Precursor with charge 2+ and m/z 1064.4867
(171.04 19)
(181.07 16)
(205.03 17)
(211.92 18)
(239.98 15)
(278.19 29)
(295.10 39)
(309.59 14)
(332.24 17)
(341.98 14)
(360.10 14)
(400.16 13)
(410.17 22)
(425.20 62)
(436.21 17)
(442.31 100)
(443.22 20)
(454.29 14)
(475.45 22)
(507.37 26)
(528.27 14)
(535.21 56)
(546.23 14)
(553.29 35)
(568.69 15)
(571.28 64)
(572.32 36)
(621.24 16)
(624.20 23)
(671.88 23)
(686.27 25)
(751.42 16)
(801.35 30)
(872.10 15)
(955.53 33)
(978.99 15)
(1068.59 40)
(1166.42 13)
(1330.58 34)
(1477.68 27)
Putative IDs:
1) (+42.01)-VNPTVFFDIT(+79.97)ADDEPLGR, 99%
Modifications: acetylation on the N-terminus and phosphorylation on T10
Mass error: +1.3 ppm
Protein match: Peptidyl-prolyl cis-trans isomerase A (Ppia, P17742)
Species: Mus musculus
Observed mass: 2126.959 Da
Order taken from the database: V1-T4, F6-D8, I9-A11, P15-R18
Marked peaks: y4 at 442.31, y5 at 571.28, y6 at 686.27, y7 at 801.35, y10 at 1166.42, b4 at 454.29, b5 at 553.29, y4-17 at 425.20, y9-98 at 955.53, y10-98 at 1068.59, y12-98 at 1330.58, y13-98 at 1477.68, b4-18 at 436.21, b5-18 or y10-98^2 at 535.21, y4 13C at 443.22

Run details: The analysed material came from Mus musculus. Instrument: Orbitrap Fusion Lumos. The fragment scans are low resolution (about ±0.5 m/z).